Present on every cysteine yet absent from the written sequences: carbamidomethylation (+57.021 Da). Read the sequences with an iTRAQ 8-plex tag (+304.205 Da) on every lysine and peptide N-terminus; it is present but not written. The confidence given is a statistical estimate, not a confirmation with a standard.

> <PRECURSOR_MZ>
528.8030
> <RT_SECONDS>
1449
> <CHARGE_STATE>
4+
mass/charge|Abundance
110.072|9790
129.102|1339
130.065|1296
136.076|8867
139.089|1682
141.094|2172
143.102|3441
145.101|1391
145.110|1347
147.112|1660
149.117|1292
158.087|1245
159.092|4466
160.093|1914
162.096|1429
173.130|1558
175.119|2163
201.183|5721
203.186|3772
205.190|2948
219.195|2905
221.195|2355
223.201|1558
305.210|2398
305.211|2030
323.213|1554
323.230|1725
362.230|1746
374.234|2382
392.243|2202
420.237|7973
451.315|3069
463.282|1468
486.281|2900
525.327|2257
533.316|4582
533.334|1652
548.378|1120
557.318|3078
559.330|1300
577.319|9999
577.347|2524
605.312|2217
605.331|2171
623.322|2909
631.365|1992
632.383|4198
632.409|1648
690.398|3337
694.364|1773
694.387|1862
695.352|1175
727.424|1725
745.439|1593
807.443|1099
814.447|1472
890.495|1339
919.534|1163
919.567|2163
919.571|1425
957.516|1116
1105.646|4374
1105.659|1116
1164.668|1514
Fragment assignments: 175.119 y1 +R | 919.567 y6 | 1105.646 y7 +W | 745.439 y11^2 | 392.243 b1 +S | 623.322 b4 +SGS | 694.364 b5 +A | 807.443 b6 +L | 605.312 b4-18 | 890.495 b7-18 | 159.092 imm. W | 305.211 tag ion
Candidate: SSGSALTVWGTGKPR [almost certain]
Modified residues: only the fixed ones | Calculated monoisotopic mass: 2111.1949 Da | Intensity explained: 17% | Bonds covered: 7 of 14 | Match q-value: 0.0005 | From protein: GDP-L-fucose synthase (GFUS, A0ABI7VUK0) | Position in protein: 206-220 | Taxon: Felis catus | Observed mass: 2111.183 Da | Order not fixed by the main ion series: S2-S4, T7-V8, G10-P14

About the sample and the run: Biological source: Felis catus. Sample details: time: 7 days post-infection. Enzyme used for proteolysis: trypsin. The instrument used was TripleTOF 5600.